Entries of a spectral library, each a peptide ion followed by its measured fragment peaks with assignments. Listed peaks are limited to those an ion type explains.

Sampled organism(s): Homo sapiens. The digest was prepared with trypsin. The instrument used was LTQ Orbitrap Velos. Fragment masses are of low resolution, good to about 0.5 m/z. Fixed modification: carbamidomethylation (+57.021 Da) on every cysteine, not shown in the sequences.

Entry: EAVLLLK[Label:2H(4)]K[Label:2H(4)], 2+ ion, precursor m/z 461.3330
395.24 29 b4-18
396.44 42 y3
452.32 999 precursor-18^2
508.29 29 b5-18
509.37 40 y4
621.38 21 b6-18
622.43 46 y5
721.49 29 y6
Est. probability: 99%

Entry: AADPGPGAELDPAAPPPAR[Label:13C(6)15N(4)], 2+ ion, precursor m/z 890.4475
353.22 51 y3
355.25 79 b4
547.35 523 y5
762.09 999 y16^2
786.49 292 y8
787.48 93 y8+i
994.43 121 b11
995.47 63 b11+i
1014.44 69 y10
1143.62 61 y11
1162.53 24 b13
1233.58 330 b14
1234.58 257 b14+i
Est. probability: 99%

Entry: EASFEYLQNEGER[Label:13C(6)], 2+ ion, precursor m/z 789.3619
270.10 26 b3-18
288.06 20 b3
310.15 33 y2
367.16 203 y3
368.11 16 y3+i
417.12 138 b4-18
418.17 22 b4-18+i
435.20 22 b4
478.24 32 y4-18
496.20 192 y4
497.14 27 y4+i
546.17 282 b5-18
564.17 136 b5
593.21 43 y5-17
610.23 789 y5
611.23 133 y5+i
645.89 128 y10^2
680.44 140 y11-18^2
689.37 274 y11^2
709.17 389 b6-18
710.21 103 b6-18+i
721.26 119 y6-17
727.17 175 b6
738.28 999 y6
739.29 192 y6+i
780.45 133 precursor-18^2
822.26 301 b7-18
823.27 86 b7-18+i
834.36 65 y7-17
840.29 216 b7
841.32 80 b7+i
851.34 806 y7
852.30 202 y7+i
950.32 76 b8-18
968.32 216 b8
969.33 87 b8+i
997.34 88 y8-17
1014.37 953 y8
1015.38 347 y8+i
1064.33 59 b9-18
1082.33 61 b9
1083.31 29 b9+i
1125.40 22 y9-18
1126.47 45 y9-17
1127.38 15 y9-17+i
1143.41 353 y9
1144.38 127 y9+i
1193.33 86 b10-18
1211.34 115 b10
1212.35 61 b10+i
1251.40 11 b11-17
1268.40 25 b11
1269.41 12 b11+i
1290.45 89 y10
1291.52 40 y10+i
1377.46 43 y11
1378.49 31 y11+i
1397.42 61 b12
1398.37 43 b12+i
Est. probability: 99%

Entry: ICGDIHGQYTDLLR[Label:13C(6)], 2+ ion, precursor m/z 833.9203
274.01 30 b2
294.20 13 y2
407.25 176 y3
408.25 17 y3+i
418.10 46 a4
446.09 142 b4
447.10 25 b4+i
522.27 51 y4
531.18 88 a5
554.82 191 y9^2
559.11 48 b5
560.17 20 b5+i
611.34 191 y10^2
623.28 130 y5
624.27 25 y5+i
668.30 167 a6
678.15 33 b6-18
696.23 381 b6
697.36 413 y12^2
753.23 72 b7
777.40 392 y13^2
786.34 212 y6
787.35 59 y6+i
824.97 265 precursor-18^2
881.29 134 b8
882.36 40 b8+i
896.35 19 y7-18
897.36 43 y7-17
898.42 12 y7-17+i
914.37 122 y7
915.42 41 y7+i
953.40 17 y8-18
954.42 30 y8-17
971.38 999 y8
972.39 340 y8+i
1044.32 90 b9
1045.27 36 b9+i
1108.41 814 y9
1109.39 296 y9+i
1127.33 22 b10-18
1145.31 24 b10
1221.47 177 y10
1222.51 87 y10+i
1242.45 16 b11-18
1260.33 201 b11
1261.30 95 b11+i
1373.40 34 b12
1374.45 28 b12+i
1393.49 123 y12
1394.49 62 y12+i
Est. probability: 99%